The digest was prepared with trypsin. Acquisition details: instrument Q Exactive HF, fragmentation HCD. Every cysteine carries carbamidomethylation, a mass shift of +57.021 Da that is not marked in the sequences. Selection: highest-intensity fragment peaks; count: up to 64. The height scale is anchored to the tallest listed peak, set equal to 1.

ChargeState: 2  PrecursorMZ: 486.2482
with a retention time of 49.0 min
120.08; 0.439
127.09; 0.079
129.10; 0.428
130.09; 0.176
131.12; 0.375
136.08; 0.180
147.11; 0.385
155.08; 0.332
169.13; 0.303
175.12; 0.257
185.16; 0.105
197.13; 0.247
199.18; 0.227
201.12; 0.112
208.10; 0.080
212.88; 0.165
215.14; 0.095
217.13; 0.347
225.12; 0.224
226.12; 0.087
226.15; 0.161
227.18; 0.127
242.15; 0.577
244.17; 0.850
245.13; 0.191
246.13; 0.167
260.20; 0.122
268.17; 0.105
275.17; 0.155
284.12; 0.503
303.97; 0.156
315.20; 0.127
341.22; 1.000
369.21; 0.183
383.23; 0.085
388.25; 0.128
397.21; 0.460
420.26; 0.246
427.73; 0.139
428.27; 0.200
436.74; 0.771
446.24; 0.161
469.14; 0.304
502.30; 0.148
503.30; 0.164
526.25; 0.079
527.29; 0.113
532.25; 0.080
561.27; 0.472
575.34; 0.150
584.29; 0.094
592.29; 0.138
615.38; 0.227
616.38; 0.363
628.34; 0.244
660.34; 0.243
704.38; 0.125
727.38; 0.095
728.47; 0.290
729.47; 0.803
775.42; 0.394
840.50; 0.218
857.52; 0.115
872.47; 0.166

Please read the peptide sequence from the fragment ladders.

The neutral mass calculated from the precursor m/z 486.2482 and charge 2+ is 970.482 Da.

The y series goes from the C-terminus, and its starting value is water plus a proton (19.018):
y1 147.11: +128.09 = K
y2 244.17: +97.06 = P
y3 315.20: +71.03 = A
y4 446.24: +131.04 = M
y5 561.27: +115.03 = D
y6 660.34: +99.07 = V
Last y ion to MH+: 311.15 = a gap that this step does not resolve

These singly charged ions give only part of the sequence: {311.15}VDMAPK.

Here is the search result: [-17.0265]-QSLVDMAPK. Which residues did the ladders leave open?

The gap of 311.15 is [-17.0265]-QSL, calculated 311.148.
Peptide mass: 970.479 Da (calculated).

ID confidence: 95%
Ion assignments: y1-18 (129.10) | y1-17 (130.09) | y1 (147.11) | y2-18 (226.15) | y2 (244.17) | y3 (315.20) | y4 (446.24) | b5 (526.25) | y5 (561.27) | y6 (660.34)
Looks chimeric with: LQILNLGAK (2+, m/z 485.31): b2 (242.15) | y3 (275.17) | y4 (388.25) | y5 (502.30) | y6 (615.38)